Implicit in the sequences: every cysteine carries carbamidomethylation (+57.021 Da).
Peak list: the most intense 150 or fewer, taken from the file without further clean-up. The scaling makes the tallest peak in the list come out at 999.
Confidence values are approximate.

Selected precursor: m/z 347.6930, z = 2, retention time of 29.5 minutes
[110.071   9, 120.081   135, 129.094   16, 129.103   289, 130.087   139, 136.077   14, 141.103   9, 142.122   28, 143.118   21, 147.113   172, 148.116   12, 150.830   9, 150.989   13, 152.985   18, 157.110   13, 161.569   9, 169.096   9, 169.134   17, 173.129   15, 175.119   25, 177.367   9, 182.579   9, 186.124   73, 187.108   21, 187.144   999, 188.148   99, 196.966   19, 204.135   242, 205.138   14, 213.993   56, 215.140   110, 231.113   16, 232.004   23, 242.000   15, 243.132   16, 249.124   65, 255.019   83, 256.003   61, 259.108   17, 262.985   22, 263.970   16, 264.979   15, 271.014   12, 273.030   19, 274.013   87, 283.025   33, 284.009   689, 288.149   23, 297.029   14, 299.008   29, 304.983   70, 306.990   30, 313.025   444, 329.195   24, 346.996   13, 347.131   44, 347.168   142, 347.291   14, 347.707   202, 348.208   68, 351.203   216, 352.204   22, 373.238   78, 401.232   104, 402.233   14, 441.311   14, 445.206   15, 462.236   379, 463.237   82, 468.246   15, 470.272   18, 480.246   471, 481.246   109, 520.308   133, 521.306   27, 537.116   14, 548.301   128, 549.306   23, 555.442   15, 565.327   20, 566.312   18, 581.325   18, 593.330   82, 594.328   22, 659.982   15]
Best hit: TIEFGK, very strong
Modifications: none
Molecular formula: C32H51N7O10
Protein's organism: Homo sapiens
Marked peaks: 120.081 [immonium F] | 129.103 [y1-H2O+] | 130.087 [y1-NH3+] | 147.113 [y1+] | 148.116 [y1+ isotope] | 186.124 [y2-H2O+] | 187.108 [y2-NH3+] | 187.144 [a2+] | 188.148 [a2+ isotope] | 204.135 [y2+] | 205.138 [y2+ isotope] | 215.140 [b2+] | 351.203 [y3+] | 352.204 [y3+ isotope] | 462.236 [y4-H2O+] | 463.237 [y4-H2O+ isotope] | 480.246 [y4+] | 481.246 [y4+ isotope] | 593.330 [y5+] | 594.328 [y5+ isotope]

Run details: Sample from Homo sapiens. Digestion: trypsin. MS/MS fragmentation: HCD.